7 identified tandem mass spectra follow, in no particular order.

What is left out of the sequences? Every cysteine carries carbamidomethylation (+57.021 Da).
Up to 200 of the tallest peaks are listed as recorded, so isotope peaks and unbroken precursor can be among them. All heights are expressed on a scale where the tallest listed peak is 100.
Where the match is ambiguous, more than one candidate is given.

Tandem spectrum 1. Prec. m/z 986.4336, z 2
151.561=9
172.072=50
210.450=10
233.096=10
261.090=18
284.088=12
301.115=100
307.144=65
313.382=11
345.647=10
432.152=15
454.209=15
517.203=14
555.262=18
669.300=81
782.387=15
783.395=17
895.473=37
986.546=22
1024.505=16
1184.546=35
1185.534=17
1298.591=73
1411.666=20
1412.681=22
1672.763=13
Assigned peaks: y2+ at 307.14, y3+ at 454.21, y4+ at 555.26, y5+ at 669.30, y6+ at 782.39, y7+ at 895.47, y8+ at 1024.51, y9+ at 1184.55, y10+ at 1298.59, y11+ at 1411.67, b2+ at 172.07, b3+ at 301.12, b4+ at 432.15, b3-NH3+ at 284.09, internal EM-CO at 233.10, internal EM at 261.09, y11+ M+1 at 1412.68
Possible sequences:
1. NGEMELNCELLNTFCK, almost certain
Modifications: only the fixed ones
Molecular formula: C81H130N22O29S3
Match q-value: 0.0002
Protein: E1 ubiquitin-activating enzyme (LOC113501820, A0A7E5WEQ8)
Observed mass: 1970.853 Da
Residues the ladder does not order: N1-G2, C15-K16

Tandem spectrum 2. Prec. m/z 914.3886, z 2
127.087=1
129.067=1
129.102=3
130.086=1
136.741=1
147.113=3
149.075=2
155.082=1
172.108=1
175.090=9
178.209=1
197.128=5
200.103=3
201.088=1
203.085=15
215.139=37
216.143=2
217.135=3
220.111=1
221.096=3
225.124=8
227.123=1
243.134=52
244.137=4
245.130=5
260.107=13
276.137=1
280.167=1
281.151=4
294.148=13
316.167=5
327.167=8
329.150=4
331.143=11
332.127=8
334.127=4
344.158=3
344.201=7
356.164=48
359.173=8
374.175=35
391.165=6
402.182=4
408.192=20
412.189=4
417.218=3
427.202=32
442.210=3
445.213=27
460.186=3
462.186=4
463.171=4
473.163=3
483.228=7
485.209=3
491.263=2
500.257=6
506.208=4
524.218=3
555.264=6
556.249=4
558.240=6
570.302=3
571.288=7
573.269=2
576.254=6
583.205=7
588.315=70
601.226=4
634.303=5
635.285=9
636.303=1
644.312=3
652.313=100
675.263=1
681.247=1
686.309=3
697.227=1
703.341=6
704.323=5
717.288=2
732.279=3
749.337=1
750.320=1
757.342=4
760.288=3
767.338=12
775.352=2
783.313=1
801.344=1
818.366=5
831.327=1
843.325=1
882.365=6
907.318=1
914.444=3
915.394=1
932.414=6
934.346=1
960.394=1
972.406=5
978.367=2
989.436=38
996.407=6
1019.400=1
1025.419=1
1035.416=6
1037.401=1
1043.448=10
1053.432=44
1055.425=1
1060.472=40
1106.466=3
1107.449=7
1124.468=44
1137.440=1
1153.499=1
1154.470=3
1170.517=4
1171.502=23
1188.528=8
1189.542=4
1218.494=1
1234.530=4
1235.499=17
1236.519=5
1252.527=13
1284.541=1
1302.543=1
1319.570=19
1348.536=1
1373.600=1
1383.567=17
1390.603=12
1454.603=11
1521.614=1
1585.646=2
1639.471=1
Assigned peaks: y1+ at 147.11, y2+ at 294.15, y3+ at 408.19, y4+ at 555.26, y5+ at 652.31, y6+ at 767.34, y7+ at 882.37, y8+ at 996.41, y9+ at 1053.43, y10+ at 1124.47, y11+ at 1252.53, y12+ at 1383.57, y13+ at 1454.60, y14+ at 1585.65, b2+ at 243.13, b3+ at 374.18, b4+ at 445.21, b5+ at 576.25, b7+ at 775.35, y1-H2O+ at 129.10, y1-NH3+ at 130.09, y2-H2O+ at 276.14, y3-NH3+ at 391.17, y4-CH4SO+ at 491.26, y5-CH4SO+ at 588.32, y5-NH3+ at 635.29, y6-CH4SO+ at 703.34, y6-H2O+ at 749.34, y6-NH3+ at 750.32, y7-CH4SO+ at 818.37, y8-CH4SO+ at 932.41, y9-CH4SO+ at 989.44, y9-H2O+ at 1035.42, y10-CH4SO+ at 1060.47, y10-H2O+ at 1106.47, y10-NH3+ at 1107.45, y11-CH4SO+ at 1188.53, y11-NH3+ at 1235.50, y12-CH4SO+ at 1319.57, y13-CH4SO+ at 1390.60, b2-H2O+ at 225.12, b3-H2O+ at 356.16, b4-H2O+ at 427.20, b5-H2O+ at 558.24, b7-H2O+ at 757.34, a2+ at 215.14, a4+ at 417.22, internal AG at 129.07, internal QA-CO at 172.11, internal MA-CO at 175.09, internal QA at 200.10, internal MA at 203.09, internal LM-CO at 217.14, internal LM at 245.13, internal MQ at 260.11, internal LMA at 316.17, internal AMQ at 331.14, internal MAM at 334.13, internal PFN at 359.17, internal AMQA at 402.18, internal MAMQ at 462.19, internal PFNM(ox) at 506.21, a2+ M+1 at 216.14, b2+ M+1 at 244.14
Possible sequences:
1. ELMAMQAGNDDPFNM(ox)K, almost certain
Modifications: oxidation on M15
Molecular formula: C75H118N20O27S3
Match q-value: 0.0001
Observed mass: 1826.763 Da
Residues the ladder does not order: E1-L2

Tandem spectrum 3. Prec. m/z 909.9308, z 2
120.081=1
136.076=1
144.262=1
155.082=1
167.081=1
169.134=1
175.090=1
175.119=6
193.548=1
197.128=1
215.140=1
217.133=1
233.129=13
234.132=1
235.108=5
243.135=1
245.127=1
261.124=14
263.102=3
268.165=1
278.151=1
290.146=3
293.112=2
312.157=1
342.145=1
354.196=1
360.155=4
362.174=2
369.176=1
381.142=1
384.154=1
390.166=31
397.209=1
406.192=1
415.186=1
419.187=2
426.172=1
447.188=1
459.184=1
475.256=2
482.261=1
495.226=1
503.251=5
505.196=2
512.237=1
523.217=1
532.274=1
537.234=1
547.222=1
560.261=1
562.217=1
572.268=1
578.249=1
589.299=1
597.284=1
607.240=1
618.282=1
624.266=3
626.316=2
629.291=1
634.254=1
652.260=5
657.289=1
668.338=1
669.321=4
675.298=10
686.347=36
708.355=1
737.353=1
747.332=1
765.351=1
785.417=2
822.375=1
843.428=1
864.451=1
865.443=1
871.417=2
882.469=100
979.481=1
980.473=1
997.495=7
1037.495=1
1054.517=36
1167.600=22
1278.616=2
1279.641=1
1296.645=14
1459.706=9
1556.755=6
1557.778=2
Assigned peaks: y1+ at 175.12, y2+ at 290.15, y3+ at 419.19, y4+ at 532.27, y5+ at 589.30, y6+ at 686.35, y7+ at 785.42, y8+ at 882.47, y9+ at 997.50, y10+ at 1054.52, y11+ at 1167.60, y12+ at 1296.65, y13+ at 1459.71, y14+ at 1556.76, b2+ at 263.10, b3+ at 360.16, b4+ at 523.22, b5+ at 652.26, b6+ at 765.35, y5-NH3+ at 572.27, y6-H2O+ at 668.34, y6-NH3+ at 669.32, y8-H2O+ at 864.45, y8-NH3+ at 865.44, y9-H2O+ at 979.48, y9-NH3+ at 980.47, y10-NH3+ at 1037.50, b3-H2O+ at 342.15, b5-H2O+ at 634.25, b6-H2O+ at 747.33, a2+ at 235.11, a4+ at 495.23, a5+ at 624.27, a6+ at 737.35, internal PG at 155.08, internal PV-CO at 169.13, internal PV at 197.13, internal EI-CO at 215.14, internal FP-CO at 217.13, internal PY-CO at 233.13, internal EI at 243.14, internal FP at 245.13, internal PY at 261.12, internal PGL at 268.17, internal YE at 293.11, internal DPV at 312.16, internal GDPV at 369.18, internal PYE at 390.17, internal PGLE at 397.21, internal PYEI at 503.25, internal PGLED at 512.24, internal FPYE at 537.23, internal PYEIGD at 675.30, imm F at 120.08, imm Y at 136.08, internal PY-CO M+1 at 234.13
Possible sequences:
1. DFPYEIGDPVPGLEDR, almost certain
Modifications: none
Molecular formula: C82H119N19O28
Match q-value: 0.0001
Protein: N-terminal kinase-like protein (LOC113498919, A0A7E5W421)
Observed mass: 1817.847 Da
Residues the ladder does not order: D1-F2

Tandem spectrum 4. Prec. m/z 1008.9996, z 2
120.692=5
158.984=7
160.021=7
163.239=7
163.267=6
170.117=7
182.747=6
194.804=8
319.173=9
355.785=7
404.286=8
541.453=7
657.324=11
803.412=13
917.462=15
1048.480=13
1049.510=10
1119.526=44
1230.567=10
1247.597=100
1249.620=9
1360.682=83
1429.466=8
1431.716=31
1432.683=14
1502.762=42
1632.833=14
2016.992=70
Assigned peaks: y3+ at 319.17, y7+ at 803.41, y8+ at 917.46, y10+ at 1119.53, y11+ at 1247.60, y12+ at 1360.68, y13+ at 1431.72, y14+ at 1502.76, b7+ at 657.32, y11-NH3+ at 1230.57, prec+ at 2016.99
Possible sequences:
1. KADAEAAIQAMNGQWLGSR, almost certain
Modifications: none
Molecular formula: C85H137N27O28S
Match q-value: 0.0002
Observed mass: 2015.985 Da
Residues the ladder does not order: K1-E5, A10-M11, G13-L16, G17-R19

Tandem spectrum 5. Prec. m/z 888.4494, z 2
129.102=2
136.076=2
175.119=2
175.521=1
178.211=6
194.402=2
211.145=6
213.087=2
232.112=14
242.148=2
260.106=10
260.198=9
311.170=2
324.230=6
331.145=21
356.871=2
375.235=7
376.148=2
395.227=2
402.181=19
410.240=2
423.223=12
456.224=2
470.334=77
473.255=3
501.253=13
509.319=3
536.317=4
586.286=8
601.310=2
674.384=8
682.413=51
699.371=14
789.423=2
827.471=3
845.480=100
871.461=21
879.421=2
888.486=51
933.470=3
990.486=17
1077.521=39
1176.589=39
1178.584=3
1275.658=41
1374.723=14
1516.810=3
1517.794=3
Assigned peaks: y1+ at 175.12, y3+ at 375.24, y6+ at 674.38, y7+ at 789.42, y9+ at 933.47, y10+ at 990.49, y11+ at 1077.52, y12+ at 1176.59, y13+ at 1275.66, y14+ at 1374.72, y16+ at 1516.81, b2+ at 260.11, b3+ at 331.15, b4+ at 402.18, b5+ at 501.25, a2+ at 232.11, a5+ at 473.26, internal VAA at 242.15
Possible sequences:
1. CVAAVVVSGGSDALDVTR, almost certain
Modifications: only the fixed ones
Molecular formula: C73H126N22O27S
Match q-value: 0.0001
Protein: Cullin-associated NEDD8-dissociated protein 1 (LOC113496611, A0A7E5VTL8)
Observed mass: 1774.884 Da
Residues the ladder does not order: C1-V2, G10-S11, A13-D15, V16-T17

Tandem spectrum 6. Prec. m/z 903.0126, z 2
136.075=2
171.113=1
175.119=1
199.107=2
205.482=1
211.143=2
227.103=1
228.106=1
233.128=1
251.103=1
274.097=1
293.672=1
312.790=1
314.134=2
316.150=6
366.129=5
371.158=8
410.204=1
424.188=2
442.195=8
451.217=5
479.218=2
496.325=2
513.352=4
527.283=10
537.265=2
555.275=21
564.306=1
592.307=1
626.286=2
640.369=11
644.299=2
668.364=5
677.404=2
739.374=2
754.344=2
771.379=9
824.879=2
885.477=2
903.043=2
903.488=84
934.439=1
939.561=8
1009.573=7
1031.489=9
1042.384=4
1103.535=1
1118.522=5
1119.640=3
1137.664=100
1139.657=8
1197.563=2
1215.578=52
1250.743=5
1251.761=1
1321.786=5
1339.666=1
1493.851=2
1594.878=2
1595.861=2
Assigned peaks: y4+ at 513.35, y8+ at 939.56, y10+ at 1137.66, y11+ at 1250.74, y12+ at 1321.79, y14+ at 1493.85, y15+ at 1594.88, b2+ at 211.14, b6+ at 555.28, b7+ at 668.36, y4-NH3+ at 496.33, y10-H2O+ at 1119.64, b6-H2O+ at 537.27, a6+ at 527.28, a7+ at 640.37, internal PT-CO at 171.11, internal PT at 199.11, internal PE at 227.10, internal PTGD at 371.16, internal PTGDA at 442.20
Possible sequences:
1. LPTGDAIPTPETVPLRK, highly likely
Modifications: none
Molecular formula: C81H137N21O25
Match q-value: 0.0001
Observed mass: 1804.011 Da
Residues the ladder does not order: L1-P2, G4-D5, P8-T9, P10-V13, P14-K17

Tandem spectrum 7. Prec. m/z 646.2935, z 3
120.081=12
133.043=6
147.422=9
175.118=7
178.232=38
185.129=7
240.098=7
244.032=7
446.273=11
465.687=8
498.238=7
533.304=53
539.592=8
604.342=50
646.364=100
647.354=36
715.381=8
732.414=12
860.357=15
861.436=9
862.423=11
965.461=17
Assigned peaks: y1+ at 175.12, y4+ at 446.27, y5+ at 533.30, y6+ at 604.34, y8+ at 861.44, b7+ at 860.36, y7-NH3+ at 715.38, b8-NH3++ at 465.69, a1+ at 133.04, internal AI at 185.13, imm F at 120.08
Possible sequences:
1. CGFVHMQSEEQASSAIR, highly likely
Modifications: only the fixed ones
Molecular formula: C79H125N25O28S2
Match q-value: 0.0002
Protein: RNA-binding protein 4.1-like isoform X1 (LOC113504925, A0A7E5WR67)
Observed mass: 1935.859 Da
Residues the ladder does not order: C1-Q7, S8-E9, E10-Q11, S14-I16

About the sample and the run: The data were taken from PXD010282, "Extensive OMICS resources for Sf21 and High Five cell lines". Species in the dataset: Spodoptera frugiperda and Trichoplusia ni. The peptides result from digestion with trypsin. Fragment peaks have been charge-reduced to 1+ wherever their charge could be determined.